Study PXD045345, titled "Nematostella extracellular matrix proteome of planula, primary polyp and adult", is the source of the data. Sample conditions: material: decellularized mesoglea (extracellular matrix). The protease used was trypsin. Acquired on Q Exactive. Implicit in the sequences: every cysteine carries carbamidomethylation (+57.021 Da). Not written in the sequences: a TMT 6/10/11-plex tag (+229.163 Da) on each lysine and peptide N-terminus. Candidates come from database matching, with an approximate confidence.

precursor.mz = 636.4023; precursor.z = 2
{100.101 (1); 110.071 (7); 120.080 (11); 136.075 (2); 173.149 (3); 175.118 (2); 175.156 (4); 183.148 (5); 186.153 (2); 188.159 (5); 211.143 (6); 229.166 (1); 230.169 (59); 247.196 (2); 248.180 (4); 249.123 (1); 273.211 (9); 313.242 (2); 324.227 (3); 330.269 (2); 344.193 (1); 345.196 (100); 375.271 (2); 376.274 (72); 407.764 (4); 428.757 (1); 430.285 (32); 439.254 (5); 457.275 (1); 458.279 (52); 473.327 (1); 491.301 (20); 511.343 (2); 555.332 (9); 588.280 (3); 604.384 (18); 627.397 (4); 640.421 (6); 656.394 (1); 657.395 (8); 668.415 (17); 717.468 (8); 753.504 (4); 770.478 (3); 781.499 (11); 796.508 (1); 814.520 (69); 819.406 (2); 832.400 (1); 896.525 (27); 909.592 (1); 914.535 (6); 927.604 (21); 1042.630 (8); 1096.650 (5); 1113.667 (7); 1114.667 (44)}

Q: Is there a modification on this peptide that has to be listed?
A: No, there is none to report.

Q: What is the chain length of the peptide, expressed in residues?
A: 7 residues long.

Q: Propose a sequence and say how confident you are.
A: DLPLLDK (0.99)

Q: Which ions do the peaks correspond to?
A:
- internal-LP-CO, 183.148
- internal-LP, 211.143
- cleaved tag, 230.169
- internal-LPL, 324.227
- b1, 345.196
- y1, 376.274
- y5++, 407.764
- a2, 430.285
- internal-PLLD, 439.254
- b2, 458.279
- y2, 491.301
- b3, 555.332
- y3, 604.384
- p-H2O++, 627.397
- a4, 640.421
- b4, 668.415
- y4, 717.468
- a5, 753.504
- b5, 781.499
- y5-H2O, 796.508
- y5, 814.520
- b6, 896.525
- y6-H2O, 909.592
- y6, 927.604